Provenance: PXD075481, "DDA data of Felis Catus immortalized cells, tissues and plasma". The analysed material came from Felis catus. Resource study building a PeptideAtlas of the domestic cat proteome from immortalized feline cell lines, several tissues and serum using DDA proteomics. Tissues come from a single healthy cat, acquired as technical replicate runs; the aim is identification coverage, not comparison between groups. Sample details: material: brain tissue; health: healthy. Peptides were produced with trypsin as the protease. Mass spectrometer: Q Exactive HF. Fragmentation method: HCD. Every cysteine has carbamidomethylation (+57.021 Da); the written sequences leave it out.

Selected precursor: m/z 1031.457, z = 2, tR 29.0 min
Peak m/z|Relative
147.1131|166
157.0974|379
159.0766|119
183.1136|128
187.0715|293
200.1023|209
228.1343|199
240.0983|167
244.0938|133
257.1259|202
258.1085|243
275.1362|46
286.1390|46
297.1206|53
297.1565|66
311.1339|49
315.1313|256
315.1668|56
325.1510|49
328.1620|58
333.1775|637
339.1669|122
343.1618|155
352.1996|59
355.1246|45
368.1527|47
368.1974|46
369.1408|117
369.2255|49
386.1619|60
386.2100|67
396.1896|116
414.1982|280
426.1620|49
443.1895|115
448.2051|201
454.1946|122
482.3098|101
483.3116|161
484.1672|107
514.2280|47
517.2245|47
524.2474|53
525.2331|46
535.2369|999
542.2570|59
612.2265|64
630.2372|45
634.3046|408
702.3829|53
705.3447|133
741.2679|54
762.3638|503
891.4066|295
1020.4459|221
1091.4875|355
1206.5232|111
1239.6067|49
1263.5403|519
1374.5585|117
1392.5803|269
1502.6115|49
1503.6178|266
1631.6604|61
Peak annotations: 535.2369 y5 | 333.1775 y3 | 1263.5403 y13 | 762.3638 y8 | 634.3046 y6 | 157.0974 b2 | 1091.4875 y11 | 891.4066 y9 | 187.0715 int. AD | 414.1982 b5 | 1392.5803 y14 | 1503.6178 y15-NH3 | 315.1313 int. DAQ | 258.1085 int. QE | 1020.4459 y10 | 200.1023 int. AQ | 257.1259 int. QQ | 448.2051 y4 | 228.1343 b3 | 240.0983 int. QE-H2O | 147.1131 y1 | 343.1618 b4 | 705.3447 y7 | 244.0938 int. GDA | 159.0766 int. AD-CO | 1374.5585 y14-H2O | 396.1896 b5-H2O | 443.1895 int. DAQQ | 1206.5232 y12 | 1631.6604 y16-NH3 | 542.2570 b6 | 328.1620 int. AQQ | 315.1668 y3-H2O | 524.2474 b6-H2O | 325.1510 b4-H2O | 517.2245 y5-H2O | 286.1390 int. VAD | 525.2331 b6-NH3
Candidate: GVADAQQEGDAEEGAVSDGEK (high)
Modified residues: none
Molecular formula: C81H128N24O39
Calculated mass: 2060.8771 Da
Matched intensity: 82%
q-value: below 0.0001
Source protein: A kinase-anchoring proteins AKAP-5 and AKAP-12 calmodulin (CaM)-binding domain-containing protein (AKAP12, A0ABI7Y1Y1)
Taxon: Felis catus
Measured neutral mass: 2060.899 Da
Residues the ladder does not order: G1-V2, G19-E20